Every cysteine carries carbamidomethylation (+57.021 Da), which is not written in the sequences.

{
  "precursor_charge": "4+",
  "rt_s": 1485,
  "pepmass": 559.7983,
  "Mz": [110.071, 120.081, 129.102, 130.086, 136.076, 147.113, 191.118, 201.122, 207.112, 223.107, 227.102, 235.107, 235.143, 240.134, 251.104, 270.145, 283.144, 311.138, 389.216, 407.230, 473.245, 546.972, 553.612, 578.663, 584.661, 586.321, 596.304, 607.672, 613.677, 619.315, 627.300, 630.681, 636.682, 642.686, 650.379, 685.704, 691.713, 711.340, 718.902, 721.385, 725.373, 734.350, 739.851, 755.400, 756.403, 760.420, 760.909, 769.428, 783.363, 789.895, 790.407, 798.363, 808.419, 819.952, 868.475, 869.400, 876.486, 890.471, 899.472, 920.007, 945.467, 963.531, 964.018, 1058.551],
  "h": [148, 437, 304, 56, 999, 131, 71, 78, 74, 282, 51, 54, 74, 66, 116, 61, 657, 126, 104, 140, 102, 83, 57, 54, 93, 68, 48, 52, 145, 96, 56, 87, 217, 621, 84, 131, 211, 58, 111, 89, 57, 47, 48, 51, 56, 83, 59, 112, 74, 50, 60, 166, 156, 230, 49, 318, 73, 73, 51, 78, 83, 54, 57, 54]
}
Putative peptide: YFSSLTTHKIIHSGEKPYK, secure
Error: -2.1 ppm | Share of listed intensity explained: 70% | Cleavages seen: 16 of 18 | Stretches of unproven order: G14-K16
Fragment matches: y1 = 147.11 | y3 = 407.23 | y6 = 721.39 | y7 = 808.42 | y7(3+) = 270.15 | y8 = 945.47 | y8(2+) = 473.25 | y9 = 1058.55 | y10(2+) = 586.32 | y11(2+) = 650.38 | y12(2+) = 718.90 | y13(2+) = 769.43 | y14(2+) = 819.95 | y14(3+) = 546.97 | y15(2+) = 876.49 | y15(3+) = 584.66 | y16(2+) = 920.01 | y16(3+) = 613.68 | y17(2+) = 963.53 | y17(3+) = 642.69 | y18(3+) = 691.71 | b2 = 311.14 | b17(2+) = 964.02 | y1-H2O = 129.10 | y1-NH3 = 130.09 | y3-H2O = 389.22 | y7-H2O = 790.41 | y13-H2O(2+) = 760.42 | y13-NH3(2+) = 760.91 | a2 = 283.14 | internal-SL = 201.12 | internal-FS-CO = 207.11 | internal-FS = 235.11 | immonium H = 110.07 | immonium F = 120.08 | immonium Y = 136.08

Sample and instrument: The sample: run type: standard. Peptides were fragmented with HCD. Material: synthetic peptides.